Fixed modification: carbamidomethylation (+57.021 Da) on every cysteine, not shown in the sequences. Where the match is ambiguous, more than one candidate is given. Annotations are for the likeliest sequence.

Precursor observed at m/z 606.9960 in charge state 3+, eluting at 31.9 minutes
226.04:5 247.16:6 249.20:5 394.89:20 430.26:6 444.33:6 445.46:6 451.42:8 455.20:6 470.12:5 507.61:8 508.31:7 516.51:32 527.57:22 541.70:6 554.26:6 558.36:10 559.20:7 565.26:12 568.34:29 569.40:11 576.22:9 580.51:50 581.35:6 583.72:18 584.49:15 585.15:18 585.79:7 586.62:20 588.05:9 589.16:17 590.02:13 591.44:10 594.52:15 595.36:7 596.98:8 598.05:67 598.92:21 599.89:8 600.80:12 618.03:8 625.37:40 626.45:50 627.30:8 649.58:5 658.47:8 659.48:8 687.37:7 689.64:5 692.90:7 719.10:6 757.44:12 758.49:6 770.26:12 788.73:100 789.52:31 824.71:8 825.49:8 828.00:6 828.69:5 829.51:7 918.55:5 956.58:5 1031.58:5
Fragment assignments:
568.34: y6
625.37: y7 +G
394.89: y8^2+ +Y
788.73: y15^2+
918.55: b8
1031.58: b9 +L
516.51: b9^2+
598.05: b10^2+ +Y
Ranked matches:
1. NEPLDHVLLYGPPGLGK, highly likely
Elemental formula: C84H131N21O24
Bond coverage: 5 of 16
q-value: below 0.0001
Protein: Holliday junction branch migration complex subunit RuvB (ruvB, A0AAC9W2Y2)
Observed mass: 1817.966 Da
Order not shown by the fragments: N1-E2, P3-L8, P12-K17

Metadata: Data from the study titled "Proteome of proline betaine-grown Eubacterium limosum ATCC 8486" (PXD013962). The sample is from Eubacterium limosum. The study asks which enzymes let the human gut acetogen Eubacterium limosum demethylate proline betaine to N-methyl proline. Cells grown on defined medium with proline betaine were profiled by proteomics, and the proteomes were compared with lactate-grown cells to find the proline betaine:tetrahydrofolate methyltransferase system. The digestion used trypsin. The measurements were made on Orbitrap Fusion. MS2 resolution: low (0.5 m/z tolerance).